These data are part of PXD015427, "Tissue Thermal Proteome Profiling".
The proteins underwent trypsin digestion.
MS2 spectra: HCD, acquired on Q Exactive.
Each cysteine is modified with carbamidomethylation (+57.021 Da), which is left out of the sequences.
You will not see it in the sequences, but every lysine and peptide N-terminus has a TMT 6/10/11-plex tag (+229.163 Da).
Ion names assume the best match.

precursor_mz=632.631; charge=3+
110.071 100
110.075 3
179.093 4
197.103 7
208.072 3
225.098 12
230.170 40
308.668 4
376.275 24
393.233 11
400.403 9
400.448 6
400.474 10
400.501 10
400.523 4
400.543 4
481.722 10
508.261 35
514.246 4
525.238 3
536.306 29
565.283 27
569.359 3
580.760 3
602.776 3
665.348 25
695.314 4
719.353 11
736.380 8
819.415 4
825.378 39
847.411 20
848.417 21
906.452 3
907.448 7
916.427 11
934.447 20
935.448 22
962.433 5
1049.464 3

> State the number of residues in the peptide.
12 residues.

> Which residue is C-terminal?
That is lysine (K).

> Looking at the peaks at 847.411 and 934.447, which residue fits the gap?
A difference of 87.036 is observed; it matches serine (S), residue mass 87.032.

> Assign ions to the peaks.
110.071,imm(H)
230.170,cleaved tag
825.378,y4
508.261,b2
536.306,y2
565.283,b3
665.348,y3
376.275,y1
935.448,b7 iso1
848.417,b6 iso1
847.411,b6
934.447,b7
225.098,int SH
719.353,b5
393.233,b1
916.427,b7-H2O
481.722,y5++
197.103,int SH-CO
962.433,y5
819.415,a6
1049.464,y6
525.238,y6++
906.452,a7

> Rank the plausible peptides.
- YDGPGQSHCECK [0.99]

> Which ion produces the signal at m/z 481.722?
The ion at m/z 481.722 is y5++, corresponding to the last 5 residues (HCECK), charge 2+.